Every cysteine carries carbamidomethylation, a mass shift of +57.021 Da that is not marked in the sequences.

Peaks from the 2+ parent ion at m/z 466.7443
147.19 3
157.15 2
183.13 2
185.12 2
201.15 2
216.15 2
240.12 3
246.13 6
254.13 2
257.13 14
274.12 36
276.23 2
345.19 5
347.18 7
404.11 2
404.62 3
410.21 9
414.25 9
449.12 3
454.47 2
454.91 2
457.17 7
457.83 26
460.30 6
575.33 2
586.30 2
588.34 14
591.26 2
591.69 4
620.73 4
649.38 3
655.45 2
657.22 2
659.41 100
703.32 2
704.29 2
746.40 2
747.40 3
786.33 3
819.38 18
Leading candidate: LCAQLAEK (confidence 0.99)
Mods: only the fixed ones | Elemental formula: C39H69N11O13S | Theoretical neutral mass: 931.4797 Da | Matched intensity: 78% | Backbone bonds with an ion: 7 of 7 | From protein: Acyl-CoA oxidase/dehydrogenase middle domain-containing protein (AB1Y20_018283, A0AB34JNF1) | Taxon: Prymnesium parvum | Order not shown by the fragments: none
Fragment ions: [(147.19, "y1"), (246.13, "a2"), (257.13, "b2-NH3"), (274.12, "b2"), (276.23, "y2"), (345.19, "b3"), (347.18, "y3"), (410.21, "y7++"), (457.83, "parent-H2O++"), (460.30, "y4"), (586.30, "b5"), (588.34, "y5"), (659.41, "y6"), (786.33, "b7"), (819.38, "y7")]

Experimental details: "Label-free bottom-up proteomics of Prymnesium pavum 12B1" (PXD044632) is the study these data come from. The sample under study is from Prymnesium parvum. Experimental condition: strain: 12B1; material: lyophilized cell pellet; extract: tryptic peptides (urea/SDS lysate). The protease here was trypsin. Spectra were acquired by CID fragmentation; the instrument was Orbitrap Fusion. Fragment m/z values are accurate only to about 0.5.